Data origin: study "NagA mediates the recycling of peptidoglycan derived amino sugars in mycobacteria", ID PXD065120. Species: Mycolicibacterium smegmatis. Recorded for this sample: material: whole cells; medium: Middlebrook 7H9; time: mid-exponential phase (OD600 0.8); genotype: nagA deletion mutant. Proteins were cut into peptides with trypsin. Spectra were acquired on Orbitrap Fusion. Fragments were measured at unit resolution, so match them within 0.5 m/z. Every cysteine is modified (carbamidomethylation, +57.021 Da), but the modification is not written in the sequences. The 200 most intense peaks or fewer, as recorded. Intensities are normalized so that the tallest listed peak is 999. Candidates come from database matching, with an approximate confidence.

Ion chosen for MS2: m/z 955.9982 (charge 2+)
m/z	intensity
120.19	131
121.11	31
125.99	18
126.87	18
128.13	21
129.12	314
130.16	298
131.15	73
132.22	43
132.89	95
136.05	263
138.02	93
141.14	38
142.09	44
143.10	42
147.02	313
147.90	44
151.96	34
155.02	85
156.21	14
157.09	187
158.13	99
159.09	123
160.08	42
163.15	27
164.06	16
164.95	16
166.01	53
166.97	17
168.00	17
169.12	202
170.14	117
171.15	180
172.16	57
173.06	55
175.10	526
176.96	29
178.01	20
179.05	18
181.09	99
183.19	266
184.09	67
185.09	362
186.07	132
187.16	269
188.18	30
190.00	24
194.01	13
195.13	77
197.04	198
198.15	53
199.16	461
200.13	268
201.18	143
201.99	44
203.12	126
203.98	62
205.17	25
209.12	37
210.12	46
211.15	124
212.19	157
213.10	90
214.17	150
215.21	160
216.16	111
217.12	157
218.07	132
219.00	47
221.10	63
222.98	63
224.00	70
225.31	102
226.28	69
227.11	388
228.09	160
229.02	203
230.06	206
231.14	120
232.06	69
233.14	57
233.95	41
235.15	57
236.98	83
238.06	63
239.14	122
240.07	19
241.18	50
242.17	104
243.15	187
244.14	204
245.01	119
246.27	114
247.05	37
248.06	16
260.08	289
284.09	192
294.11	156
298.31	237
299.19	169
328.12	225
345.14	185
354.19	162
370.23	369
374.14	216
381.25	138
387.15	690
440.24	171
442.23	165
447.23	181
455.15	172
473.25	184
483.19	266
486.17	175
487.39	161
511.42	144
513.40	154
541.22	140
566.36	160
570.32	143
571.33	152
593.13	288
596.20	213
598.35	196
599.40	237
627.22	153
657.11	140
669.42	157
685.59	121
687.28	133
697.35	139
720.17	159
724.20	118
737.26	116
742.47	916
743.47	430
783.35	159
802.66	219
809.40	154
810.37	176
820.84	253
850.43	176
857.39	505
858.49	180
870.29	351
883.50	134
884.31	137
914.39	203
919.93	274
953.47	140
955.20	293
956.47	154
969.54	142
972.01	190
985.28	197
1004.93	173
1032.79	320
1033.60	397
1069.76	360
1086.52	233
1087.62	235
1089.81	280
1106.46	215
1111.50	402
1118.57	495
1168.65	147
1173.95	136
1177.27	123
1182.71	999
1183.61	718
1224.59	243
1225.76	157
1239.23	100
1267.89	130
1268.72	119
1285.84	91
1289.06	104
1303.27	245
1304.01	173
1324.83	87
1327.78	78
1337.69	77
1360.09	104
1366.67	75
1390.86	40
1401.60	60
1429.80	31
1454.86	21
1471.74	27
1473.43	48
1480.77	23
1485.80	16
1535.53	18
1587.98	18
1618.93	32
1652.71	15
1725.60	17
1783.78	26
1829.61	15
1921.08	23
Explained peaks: 157.09 -> y_1-18 | 175.10 -> y_1 | 217.12 -> a_2 | 227.11 -> b_2-18 | 374.14 -> b_3 | 387.15 -> y_3 | 455.15 -> b_4-18 | 473.25 -> b_4 | 599.40 -> y_5 | 669.42 -> b_6-18 or y_13^2 | 687.28 -> b_6 | 809.40 -> y_7 | 857.39 -> b_8 | 858.49 -> b_8 iso1 | 953.47 -> y_9 | 1111.50 -> y_11 | 1224.59 -> y_12 | 1225.76 -> y_12 iso1 | 1337.69 -> y_13
Peptide call: MIEVTLLGTGSPIPDPDR, 0.90
PTMs: none
Calculated monoisotopic mass: 1909.9819 Da
Mass error: -0.0 ppm
Intensity explained: 16%
Backbone bonds with an ion: 11 of 17
Protein's organism: Mycolicibacterium smegmatis
Measured neutral mass: 1909.982 Da